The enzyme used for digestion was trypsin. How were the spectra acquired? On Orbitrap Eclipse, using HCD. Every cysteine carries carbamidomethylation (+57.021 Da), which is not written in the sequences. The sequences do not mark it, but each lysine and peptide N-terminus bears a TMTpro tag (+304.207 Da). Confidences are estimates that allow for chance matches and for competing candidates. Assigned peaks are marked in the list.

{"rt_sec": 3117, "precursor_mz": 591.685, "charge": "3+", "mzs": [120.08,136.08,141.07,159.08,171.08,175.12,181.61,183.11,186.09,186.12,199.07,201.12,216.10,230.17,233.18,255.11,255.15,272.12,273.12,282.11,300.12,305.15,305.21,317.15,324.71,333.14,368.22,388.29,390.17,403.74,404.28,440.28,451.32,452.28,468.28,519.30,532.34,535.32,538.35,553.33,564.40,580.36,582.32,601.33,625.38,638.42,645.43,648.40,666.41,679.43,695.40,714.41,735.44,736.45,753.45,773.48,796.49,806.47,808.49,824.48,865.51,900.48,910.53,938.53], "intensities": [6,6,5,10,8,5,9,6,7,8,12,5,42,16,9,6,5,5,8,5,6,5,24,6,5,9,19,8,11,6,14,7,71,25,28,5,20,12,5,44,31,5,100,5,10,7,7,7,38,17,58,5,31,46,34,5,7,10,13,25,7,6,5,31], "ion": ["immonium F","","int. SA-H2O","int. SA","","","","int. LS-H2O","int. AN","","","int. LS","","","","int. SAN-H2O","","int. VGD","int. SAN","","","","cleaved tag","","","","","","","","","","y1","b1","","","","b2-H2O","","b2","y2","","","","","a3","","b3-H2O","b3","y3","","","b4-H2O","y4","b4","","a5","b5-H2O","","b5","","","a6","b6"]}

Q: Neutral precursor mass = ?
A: The m/z less the proton mass (1.00728), all multiplied by 3, is 1772.033 Da.

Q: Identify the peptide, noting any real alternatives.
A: FTLSANVGDLK [99%]

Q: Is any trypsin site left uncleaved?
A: No missed cleavages.

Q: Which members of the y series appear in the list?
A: y1, y2, y3 and y4.